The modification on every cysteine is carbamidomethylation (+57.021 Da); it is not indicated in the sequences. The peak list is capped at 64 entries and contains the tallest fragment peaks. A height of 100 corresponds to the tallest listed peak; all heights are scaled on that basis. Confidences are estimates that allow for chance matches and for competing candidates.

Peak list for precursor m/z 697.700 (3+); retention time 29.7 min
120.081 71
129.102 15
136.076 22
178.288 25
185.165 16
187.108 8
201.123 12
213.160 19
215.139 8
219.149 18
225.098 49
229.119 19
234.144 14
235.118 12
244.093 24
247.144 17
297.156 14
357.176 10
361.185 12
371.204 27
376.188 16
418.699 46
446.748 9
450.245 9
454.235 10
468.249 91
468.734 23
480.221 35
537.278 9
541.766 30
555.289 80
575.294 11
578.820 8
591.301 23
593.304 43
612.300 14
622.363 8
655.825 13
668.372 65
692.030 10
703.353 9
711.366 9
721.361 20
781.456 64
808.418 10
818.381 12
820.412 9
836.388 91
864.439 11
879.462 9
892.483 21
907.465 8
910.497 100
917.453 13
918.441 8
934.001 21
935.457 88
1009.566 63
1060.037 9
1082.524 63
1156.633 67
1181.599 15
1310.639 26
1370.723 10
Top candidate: HSPSALQDVFVELLSPHSK (99%)
Molecular formula: C94H147N25O29; Calculated monoisotopic mass: 2090.0797 Da; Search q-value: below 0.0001; From protein: Bromodomain adjacent to zinc finger domain protein 1A (Baz1a, O88379); Residues: 1338-1356; Taxon: Mus musculus; Observed mass: 2090.078 Da
Matched peaks: {"F immonium": 120.081, "y1-H2O+": 129.102, "LS internal": 201.123, "VF-CO internal": 219.149, "b2+": 225.098, "VE internal": 229.119, "y2+": 234.144, "PH internal": 235.118, "QD internal": 244.093, "VF internal": 247.144, "b6++": 297.156, "LQD internal": 357.176, "b7++": 361.185, "y3+": 371.204, "FVE internal": 376.188, "b8++": 418.699, "y8-H2O++": 446.748, "y4-H2O+": 450.245, "b5+": 480.221, "y5-H2O+": 537.278, "b10++": 541.766, "y5+": 555.289, "b6-H2O+": 575.294, "y10++": 578.820, "b11++": 591.301, "b6+": 593.304, "PSALQD internal": 612.300, "b12++": 655.825, "y6+": 668.372, "precursor-NH3+++": 692.030, "b7-H2O+": 703.353, "b7+": 721.361, "y7+": 781.456, "b8-H2O+": 818.381, "b8+": 836.388, "y8-H2O+": 892.483, "a9+": 907.465, "y8+": 910.497, "b9-H2O+": 917.453, "y17++": 934.001, "b9+": 935.457, "y9+": 1009.566, "b10+": 1082.524, "y10+": 1156.633, "b11+": 1181.599, "b12+": 1310.639, "y12+": 1370.723}

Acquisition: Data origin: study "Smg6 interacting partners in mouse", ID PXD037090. Species: Mus musculus. Sample details: material: chromatoid body from testis; genotype: control (Smg6 floxed, Ngn3-Cre negative); extract: DDX4 immunoprecipitation (chromatoid body isolation). Digest: trypsin. Instrument used: LTQ Orbitrap Elite. Fragmentation used: HCD.